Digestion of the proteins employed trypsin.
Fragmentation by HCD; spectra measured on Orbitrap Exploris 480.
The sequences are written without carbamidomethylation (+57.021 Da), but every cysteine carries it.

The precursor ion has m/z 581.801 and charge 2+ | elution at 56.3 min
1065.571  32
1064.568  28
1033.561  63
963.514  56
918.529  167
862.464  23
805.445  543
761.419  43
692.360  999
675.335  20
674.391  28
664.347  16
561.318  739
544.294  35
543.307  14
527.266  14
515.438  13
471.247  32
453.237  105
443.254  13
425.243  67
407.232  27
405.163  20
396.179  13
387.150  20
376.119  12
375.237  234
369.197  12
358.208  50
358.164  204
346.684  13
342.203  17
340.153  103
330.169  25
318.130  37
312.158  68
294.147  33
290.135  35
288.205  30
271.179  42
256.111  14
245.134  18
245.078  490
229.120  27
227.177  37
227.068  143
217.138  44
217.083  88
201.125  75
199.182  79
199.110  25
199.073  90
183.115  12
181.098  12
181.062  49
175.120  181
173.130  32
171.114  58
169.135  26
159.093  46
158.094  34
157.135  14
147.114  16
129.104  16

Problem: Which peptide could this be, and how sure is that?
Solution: EDLLMWSIR, 0.99

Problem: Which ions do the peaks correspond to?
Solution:
  158.094 y_1-NH3
  159.093 immonium W
  173.130 int. SI-CO
  175.120 y_1
  183.115 int. SI-H2O
  199.182 int. LL-CO
  201.125 int. SI
  217.083 a_2
  217.138 int. LM-CO
  227.068 b_2-H2O
  227.177 int. LL
  229.120 int. DL
  245.078 b_2
  245.134 int. LM
  271.179 y_2-NH3
  288.205 y_2
  290.135 int. MW-CO
  318.130 int. MW
  330.169 a_3
  340.153 b_3-H2O
  342.203 int. DLL
  346.684 y_5^2+
  358.164 b_3
  358.208 y_3-NH3
  375.237 y_3
  387.150 int. MWS-H2O
  405.163 int. MWS
  443.254 a_4
  453.237 b_4-H2O
  471.247 b_4
  543.307 y_4-H2O
  544.294 y_4-NH3
  561.318 y_4
  675.335 y_5-NH3
  692.360 y_5
  805.445 y_6
  918.529 y_7
  1033.561 y_8

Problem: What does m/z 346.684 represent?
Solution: The peak at m/z 346.684 belongs to y_5^2+, i.e. the last 5 residues (MWSIR), charge 2+.

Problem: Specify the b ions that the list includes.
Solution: b2, b3 and b4.